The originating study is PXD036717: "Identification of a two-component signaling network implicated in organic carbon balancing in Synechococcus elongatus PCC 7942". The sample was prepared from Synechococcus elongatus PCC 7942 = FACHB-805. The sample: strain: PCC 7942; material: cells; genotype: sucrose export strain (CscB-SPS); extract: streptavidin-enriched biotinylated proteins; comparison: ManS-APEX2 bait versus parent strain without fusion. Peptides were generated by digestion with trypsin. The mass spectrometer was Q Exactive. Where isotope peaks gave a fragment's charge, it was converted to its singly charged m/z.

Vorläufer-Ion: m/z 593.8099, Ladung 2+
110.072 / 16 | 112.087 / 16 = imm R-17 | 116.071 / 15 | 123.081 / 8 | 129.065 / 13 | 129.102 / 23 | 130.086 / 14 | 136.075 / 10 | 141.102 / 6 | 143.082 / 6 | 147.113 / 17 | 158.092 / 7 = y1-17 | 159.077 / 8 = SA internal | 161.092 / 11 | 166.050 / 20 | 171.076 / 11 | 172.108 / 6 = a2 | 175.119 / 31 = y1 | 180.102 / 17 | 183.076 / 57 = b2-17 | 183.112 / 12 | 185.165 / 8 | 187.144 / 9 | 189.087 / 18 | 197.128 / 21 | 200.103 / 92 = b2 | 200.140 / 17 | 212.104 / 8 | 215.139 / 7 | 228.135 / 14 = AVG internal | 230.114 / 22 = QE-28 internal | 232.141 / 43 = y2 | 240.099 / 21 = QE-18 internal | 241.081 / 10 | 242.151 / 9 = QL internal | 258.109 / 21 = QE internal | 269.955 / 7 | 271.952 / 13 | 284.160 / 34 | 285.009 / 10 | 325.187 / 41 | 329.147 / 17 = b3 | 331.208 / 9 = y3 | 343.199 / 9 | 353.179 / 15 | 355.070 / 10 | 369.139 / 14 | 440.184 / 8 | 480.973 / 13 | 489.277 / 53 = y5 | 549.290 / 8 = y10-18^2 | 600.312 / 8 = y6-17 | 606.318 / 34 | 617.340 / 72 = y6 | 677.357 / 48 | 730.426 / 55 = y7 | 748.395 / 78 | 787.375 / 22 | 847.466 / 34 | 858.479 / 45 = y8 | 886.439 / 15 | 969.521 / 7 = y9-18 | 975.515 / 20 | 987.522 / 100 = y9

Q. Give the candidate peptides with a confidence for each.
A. AQEQLQSAVGR - 99%

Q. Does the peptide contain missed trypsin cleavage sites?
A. Zero missed sites.

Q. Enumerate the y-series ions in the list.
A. y1, y2, y3, y5, y6, y7, y8 and y9.

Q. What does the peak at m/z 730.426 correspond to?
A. m/z 730.426 represents y7, namely the last 7 residues (LQSAVGR), charge 1+.

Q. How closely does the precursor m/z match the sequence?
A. From the calculated m/z, 593.8124, an error of -4.2 ppm follows.